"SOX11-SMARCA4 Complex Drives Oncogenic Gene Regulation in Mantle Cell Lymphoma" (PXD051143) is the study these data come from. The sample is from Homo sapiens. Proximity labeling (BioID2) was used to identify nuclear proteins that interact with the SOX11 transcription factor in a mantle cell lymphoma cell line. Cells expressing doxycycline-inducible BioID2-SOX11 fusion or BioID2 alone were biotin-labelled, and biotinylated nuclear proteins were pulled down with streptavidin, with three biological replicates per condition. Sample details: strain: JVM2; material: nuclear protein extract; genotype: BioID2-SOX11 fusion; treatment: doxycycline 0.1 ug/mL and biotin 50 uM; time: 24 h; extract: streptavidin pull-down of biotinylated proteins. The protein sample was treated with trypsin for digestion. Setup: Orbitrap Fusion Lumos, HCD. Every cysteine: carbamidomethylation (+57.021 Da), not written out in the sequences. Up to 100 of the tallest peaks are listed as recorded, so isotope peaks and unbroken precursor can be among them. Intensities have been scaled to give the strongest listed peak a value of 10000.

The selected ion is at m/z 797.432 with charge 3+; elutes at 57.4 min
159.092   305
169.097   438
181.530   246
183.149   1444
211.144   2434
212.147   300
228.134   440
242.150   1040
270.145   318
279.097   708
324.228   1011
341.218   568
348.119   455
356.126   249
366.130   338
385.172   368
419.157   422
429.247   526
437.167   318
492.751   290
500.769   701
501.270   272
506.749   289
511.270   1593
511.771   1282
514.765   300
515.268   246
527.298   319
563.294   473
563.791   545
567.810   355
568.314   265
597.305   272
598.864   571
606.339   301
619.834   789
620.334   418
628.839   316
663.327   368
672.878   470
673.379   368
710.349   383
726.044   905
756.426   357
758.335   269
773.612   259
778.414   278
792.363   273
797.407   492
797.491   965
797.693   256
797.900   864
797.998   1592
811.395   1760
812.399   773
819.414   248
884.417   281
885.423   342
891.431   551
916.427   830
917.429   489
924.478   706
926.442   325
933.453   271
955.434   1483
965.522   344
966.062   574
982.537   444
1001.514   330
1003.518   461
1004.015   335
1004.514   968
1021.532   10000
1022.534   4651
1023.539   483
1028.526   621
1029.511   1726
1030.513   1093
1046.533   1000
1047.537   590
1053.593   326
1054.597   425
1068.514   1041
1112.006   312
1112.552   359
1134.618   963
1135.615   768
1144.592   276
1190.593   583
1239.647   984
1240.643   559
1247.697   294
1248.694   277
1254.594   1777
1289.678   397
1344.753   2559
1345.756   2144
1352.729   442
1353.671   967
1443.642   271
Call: QPM(ox)KPTYAIPIIPITNSSQFK
Match probability: 0.90
Other contenders: none close
PTMs: oxidation on M3 | Elemental formula: C110H176N26O31S | Explained intensity: 64% | Bond coverage: 9 of 20 | Protein: Enhancer of polycomb homolog 1 (EPC1, Q9H2F5) | Organism: Homo sapiens | Neutral mass: 2389.274 Da | Order not shown by the fragments: Q1-M3, K4-A8, N16-K21
What each peak is:
  1021.53 y9+
  1022.53 y9+ iso1
  1344.75 y12+
  211.14 IP internal
  1345.76 y12+ iso1
  811.40 y7+
  1029.51 b9-NH3+
  511.27 y9++
  183.15 IP-CO internal
  511.77 y9++ iso1
  1030.51 b9-NH3+ iso1
  324.23 IPI internal
  1046.53 b9+
  1239.65 b11-NH3+
  1004.51 y9-NH3+
  1134.62 y10+
  916.43 b8-NH3+
  619.83 b11-H2O++
  812.40 y7+ iso1
  1135.62 y10+ iso1
  924.48 y8+
  1028.53 b9-H2O+
  1047.54 b9+ iso1
  1240.64 b11-NH3+ iso1
  563.79 b10-H2O++ iso1
  917.43 b8-NH3+ iso1
  1023.54 y9+ iso2
  563.29 b10-H2O++
  672.88 y12++
  1003.52 y9-H2O+
  982.54 b9-CH4SO+
  1352.73 b12-NH3+
  620.33 b11-H2O++ iso1
  710.35 y6+
  673.38 y18+++
  756.43 y14-NH3++
  567.81 y10++
  628.84 b11++
  514.77 b9-H2O++
  212.15 IP internal iso1
  1247.70 y11+
  1248.69 y11+ iso1
  933.45 b8+
  568.31 y10++ iso1
  356.13 b3-NH3+
  515.27 b9-H2O++ iso1
Likely also present: IQVWLYEQVNM(ox)R (2+, m/z 797.91): b2+ 242.15, b3+ 341.22, b4+ 527.30, y5+ 663.33, y6+ 792.36, y7+ 955.43, y8+ 1068.51, y9+ 1254.59, y10+ 1353.67